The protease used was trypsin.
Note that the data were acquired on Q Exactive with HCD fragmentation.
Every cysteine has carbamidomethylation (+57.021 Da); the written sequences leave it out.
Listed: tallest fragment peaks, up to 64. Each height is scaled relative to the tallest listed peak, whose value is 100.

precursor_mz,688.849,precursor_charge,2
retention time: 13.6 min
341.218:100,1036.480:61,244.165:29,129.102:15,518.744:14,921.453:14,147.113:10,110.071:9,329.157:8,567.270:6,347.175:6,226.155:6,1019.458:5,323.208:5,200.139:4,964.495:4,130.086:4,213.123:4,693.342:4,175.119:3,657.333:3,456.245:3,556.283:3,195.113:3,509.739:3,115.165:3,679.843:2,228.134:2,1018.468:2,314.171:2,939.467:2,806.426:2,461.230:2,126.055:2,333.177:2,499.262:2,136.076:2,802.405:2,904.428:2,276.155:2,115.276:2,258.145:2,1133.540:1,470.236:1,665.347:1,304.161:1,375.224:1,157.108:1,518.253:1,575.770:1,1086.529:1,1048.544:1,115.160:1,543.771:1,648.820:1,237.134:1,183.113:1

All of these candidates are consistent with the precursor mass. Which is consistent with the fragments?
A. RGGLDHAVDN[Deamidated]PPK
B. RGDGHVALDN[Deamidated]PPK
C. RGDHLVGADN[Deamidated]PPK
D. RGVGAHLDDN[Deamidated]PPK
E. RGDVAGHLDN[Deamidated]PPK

Choice E, RGDVAGHLDN[Deamidated]PPK. Matched b and y ions by option: 12 for A, 15 for B, 13 for C, 11 for D and 17 for E.

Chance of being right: 0.99
Ions assigned: 110.07 -> Imm-H; 129.10 -> y1-H2O; 130.09 -> y1-NH3; 147.11 -> y1; 195.11 -> internal-PP; 226.16 -> y2-H2O; 228.13 -> internal-VAG; 244.17 -> y2; 323.21 -> y3-H2O; 329.16 -> b3; 341.22 -> y3; 347.18 -> b7++; 456.25 -> y4; 461.23 -> b9++; 499.26 -> b5; 509.74 -> b10-H2O++; 518.74 -> b10++; 556.28 -> b6; 567.27 -> b11++; 665.35 -> a7; 679.84 -> p-H2O++; 693.34 -> b7; 806.43 -> b8; 904.43 -> b9-NH3; 921.45 -> b9; 1018.47 -> b10-H2O; 1019.46 -> b10-NH3; 1036.48 -> b10; 1048.54 -> y10; 1133.54 -> b11